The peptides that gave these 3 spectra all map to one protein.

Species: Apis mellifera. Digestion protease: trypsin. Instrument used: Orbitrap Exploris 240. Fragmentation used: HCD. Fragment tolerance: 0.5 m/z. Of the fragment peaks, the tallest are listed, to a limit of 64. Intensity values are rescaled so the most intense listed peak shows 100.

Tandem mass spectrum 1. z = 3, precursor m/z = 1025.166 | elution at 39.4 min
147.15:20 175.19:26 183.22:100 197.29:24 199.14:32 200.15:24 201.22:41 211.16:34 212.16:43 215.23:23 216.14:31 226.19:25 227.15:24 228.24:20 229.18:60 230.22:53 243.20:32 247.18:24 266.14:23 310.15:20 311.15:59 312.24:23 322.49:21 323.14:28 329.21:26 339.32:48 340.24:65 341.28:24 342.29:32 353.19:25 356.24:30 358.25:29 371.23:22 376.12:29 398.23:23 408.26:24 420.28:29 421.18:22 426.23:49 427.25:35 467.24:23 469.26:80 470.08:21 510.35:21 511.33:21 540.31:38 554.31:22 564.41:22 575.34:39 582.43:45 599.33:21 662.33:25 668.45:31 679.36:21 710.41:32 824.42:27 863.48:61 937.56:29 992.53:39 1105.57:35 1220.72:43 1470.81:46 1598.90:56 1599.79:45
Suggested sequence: ISQPIPNQELQNLGASYDIESNSHQYK (high, 99%)
Marked peaks: 147.15 = y1 | 183.22 = b2-18 | 201.22 = b2 | 310.15 = y2 | 329.21 = b3 | 398.23 = a4 | 408.26 = b4-18 | 420.28 = y3-18 | 426.23 = b4 | 575.34 = y4 | 662.33 = y5 | 863.48 = y7 | 992.53 = y8 | 1105.57 = y9 | 1220.72 = y10 | 1470.81 = y12 | 1598.90 = y14 | 1599.79 = y14 M+1

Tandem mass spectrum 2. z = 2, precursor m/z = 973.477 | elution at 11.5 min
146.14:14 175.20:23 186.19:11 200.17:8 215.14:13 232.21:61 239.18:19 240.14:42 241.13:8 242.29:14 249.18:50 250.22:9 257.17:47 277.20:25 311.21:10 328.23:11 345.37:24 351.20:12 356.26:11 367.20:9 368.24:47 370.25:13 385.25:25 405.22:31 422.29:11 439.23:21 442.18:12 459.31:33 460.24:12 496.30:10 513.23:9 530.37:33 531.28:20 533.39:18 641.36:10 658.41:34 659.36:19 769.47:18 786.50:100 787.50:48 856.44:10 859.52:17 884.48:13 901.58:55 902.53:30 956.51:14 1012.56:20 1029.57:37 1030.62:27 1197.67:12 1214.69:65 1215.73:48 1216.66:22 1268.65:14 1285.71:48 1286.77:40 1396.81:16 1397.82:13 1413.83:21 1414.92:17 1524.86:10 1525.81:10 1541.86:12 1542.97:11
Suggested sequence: YLQQQAGQQDQQANIGR (high, 99%)
Marked peaks: 175.20 = y1 | 215.14 = y2-17 | 232.21 = y2 | 249.18 = a2 | 277.20 = b2 | 328.23 = y3-17 | 345.37 = y3 | 405.22 = b3 | 459.31 = y4 | 460.24 = y4 M+1 | 530.37 = y5 | 533.39 = b4 | 641.36 = y6-17 | 658.41 = y6 | 659.36 = y6 M+1 | 769.47 = y7-17 | 786.50 = y7 | 787.50 = y7 M+1 | 884.48 = y8-17 | 901.58 = y8 | 902.53 = y8 M+1 | 1012.56 = y9-17 | 1029.57 = y9 | 1030.62 = y9 M+1 | 1197.67 = y11-17 | 1214.69 = y11 | 1215.73 = y11 M+1 | 1268.65 = y12-17 | 1285.71 = y12 | 1286.77 = y12 M+1 | 1396.81 = y13-17 | 1397.82 = y13-17 M+1 | 1413.83 = y13 | 1414.92 = y13 M+1 | 1524.86 = y14-17 | 1525.81 = y14-17 M+1 | 1541.86 = y14 | 1542.97 = y14 M+1

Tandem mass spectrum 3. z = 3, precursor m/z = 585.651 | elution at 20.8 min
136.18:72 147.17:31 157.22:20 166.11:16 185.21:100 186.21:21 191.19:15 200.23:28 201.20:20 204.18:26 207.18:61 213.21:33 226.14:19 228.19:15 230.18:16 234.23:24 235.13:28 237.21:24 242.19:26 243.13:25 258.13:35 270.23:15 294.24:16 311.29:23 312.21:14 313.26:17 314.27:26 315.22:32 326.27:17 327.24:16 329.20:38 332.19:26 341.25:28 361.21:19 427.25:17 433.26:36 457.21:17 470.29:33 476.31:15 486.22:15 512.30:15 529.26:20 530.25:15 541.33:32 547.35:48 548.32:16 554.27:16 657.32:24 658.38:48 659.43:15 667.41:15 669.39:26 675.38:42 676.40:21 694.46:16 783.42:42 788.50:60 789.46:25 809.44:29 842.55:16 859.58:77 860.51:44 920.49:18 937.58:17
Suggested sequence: VIQEAQNIAIQNTQGK (high, 99%)
Marked peaks: 147.17 = y1 | 185.21 = a2 | 204.18 = y2 | 213.21 = b2 | 313.26 = a3 | 314.27 = y3-18 | 315.22 = y3-17 | 332.19 = y3 | 341.25 = b3 | 433.26 = y4 | 470.29 = b4 | 529.26 = y5-18 | 541.33 = b5 | 547.35 = y5 | 548.32 = y5 M+1 | 657.32 = y6-18 | 658.38 = y6-17 | 659.43 = y6-17 M+1 | 669.39 = b6 | 675.38 = y6 | 676.40 = y6 M+1 | 783.42 = b7 | 788.50 = y7 | 789.46 = y7 M+1 | 859.58 = y8 | 860.51 = y8 M+1

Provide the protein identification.
Hexamerin 110 (Hex110, A0A7M6UMR7).

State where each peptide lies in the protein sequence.
ISQPIPNQELQNLGASYDIESNSHQYK (43-69), VIQEAQNIAIQNTQGK (171-186), YLQQQAGQQDQQANIGR (256-272).

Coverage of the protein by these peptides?
60 of its 1010 residues (6%).